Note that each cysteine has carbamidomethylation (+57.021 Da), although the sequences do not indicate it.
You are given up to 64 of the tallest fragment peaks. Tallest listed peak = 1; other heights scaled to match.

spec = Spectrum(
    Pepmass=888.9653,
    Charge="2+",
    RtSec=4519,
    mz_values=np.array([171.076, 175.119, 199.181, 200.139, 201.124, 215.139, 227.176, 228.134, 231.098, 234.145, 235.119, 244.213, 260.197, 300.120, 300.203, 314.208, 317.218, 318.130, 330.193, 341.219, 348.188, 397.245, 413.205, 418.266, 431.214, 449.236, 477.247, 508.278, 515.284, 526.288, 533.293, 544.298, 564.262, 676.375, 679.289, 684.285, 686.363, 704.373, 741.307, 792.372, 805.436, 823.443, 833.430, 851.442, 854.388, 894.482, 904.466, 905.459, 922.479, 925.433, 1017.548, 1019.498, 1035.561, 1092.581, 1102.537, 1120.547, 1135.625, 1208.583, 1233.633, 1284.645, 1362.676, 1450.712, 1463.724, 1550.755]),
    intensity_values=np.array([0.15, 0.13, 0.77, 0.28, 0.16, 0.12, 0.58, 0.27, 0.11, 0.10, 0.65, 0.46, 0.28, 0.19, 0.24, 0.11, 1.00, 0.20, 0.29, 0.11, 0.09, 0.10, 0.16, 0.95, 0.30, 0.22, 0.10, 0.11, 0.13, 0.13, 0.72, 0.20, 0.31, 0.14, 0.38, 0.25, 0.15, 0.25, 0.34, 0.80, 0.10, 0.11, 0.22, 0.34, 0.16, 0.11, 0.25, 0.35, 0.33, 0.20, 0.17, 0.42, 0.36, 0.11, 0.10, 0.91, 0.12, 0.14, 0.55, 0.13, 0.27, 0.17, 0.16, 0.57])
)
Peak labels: 199.181 = a2, 227.176 = b2, 234.145 = y2, 300.120 = int STE-H2O, 314.208 = b3, 318.130 = int STE, 341.219 = int NIL, 348.188 = y3, 397.245 = b4-H2O, 431.214 = int LSTE, 449.236 = y4, 526.288 = b5-H2O, 544.298 = b5, 564.262 = y5, 679.289 = y6, 792.372 = y7, 905.459 = y8, 1019.498 = y9, 1102.537 = y10-H2O, 1120.547 = y10, 1233.633 = y11, 1362.676 = y12, 1463.724 = y13, 1550.755 = y14
Shortlist:
1. ILSTEITNILDDTNSK	confident, 99%
Calculated monoisotopic mass: 1775.9153 Da; Backbone bonds with an ion: 13 of 15; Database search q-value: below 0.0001; Source protein: HECT-type E3 ubiquitin transferase (EHI_078580, C4M4F0)

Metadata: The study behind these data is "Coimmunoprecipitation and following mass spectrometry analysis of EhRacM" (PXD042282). The sample was obtained from Entamoeba histolytica HM-1:IMSS. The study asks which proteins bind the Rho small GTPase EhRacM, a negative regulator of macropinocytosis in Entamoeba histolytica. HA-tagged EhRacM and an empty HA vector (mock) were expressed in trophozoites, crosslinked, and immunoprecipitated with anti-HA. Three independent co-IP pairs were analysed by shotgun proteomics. Conditions of this sample: strain: HM-1:IMSS; material: trophozoites; genotype: HA-EhRacM overexpression; treatment: DSP crosslinking; medium: BIS medium; extract: anti-HA co-immunoprecipitation eluate. Digest: trypsin. The spectra were recorded on Orbitrap Fusion Lumos.